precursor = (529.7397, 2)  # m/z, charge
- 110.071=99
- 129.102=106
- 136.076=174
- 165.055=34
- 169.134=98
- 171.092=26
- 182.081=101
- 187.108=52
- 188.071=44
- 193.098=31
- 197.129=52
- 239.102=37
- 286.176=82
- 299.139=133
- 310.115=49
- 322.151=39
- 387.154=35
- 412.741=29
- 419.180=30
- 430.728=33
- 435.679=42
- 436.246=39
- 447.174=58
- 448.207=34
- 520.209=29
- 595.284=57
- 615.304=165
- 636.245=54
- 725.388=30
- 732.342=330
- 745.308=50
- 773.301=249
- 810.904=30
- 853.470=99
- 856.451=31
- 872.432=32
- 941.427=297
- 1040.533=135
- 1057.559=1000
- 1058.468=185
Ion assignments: immonium H 110.07 | immonium Y 136.08 | y3 286.18 | a2 299.14 | HGD internal 310.12 | b6^2 387.15 | b7^2 435.68 | HGDH internal 447.17 | y8^2 448.21 | y6 595.28 | b5 636.25 | y7 732.34 | a6 745.31 | b6 773.30 | precursor 1058.47
ID: YYHGDHPVA
Estimated probability: 99%
Intensity explained: 39% | Cleavages seen: 6 of 8 | Precursor neutral mass: 1057.465 Da | Order taken from the database: G4-D5, V8-A9

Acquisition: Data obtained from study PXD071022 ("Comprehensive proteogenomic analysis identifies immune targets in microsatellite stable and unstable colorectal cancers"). Sample species: Homo sapiens. Conditions of this sample: material: primary tumor tissue (colon); clinical group: colorectal adenocarcinoma; extract: HLA class I peptides (W6/32 immunoprecipitation). The peptides under study were measured in the absence of a protease digestion step. The experiment used Orbitrap Ascend as its mass spectrometer.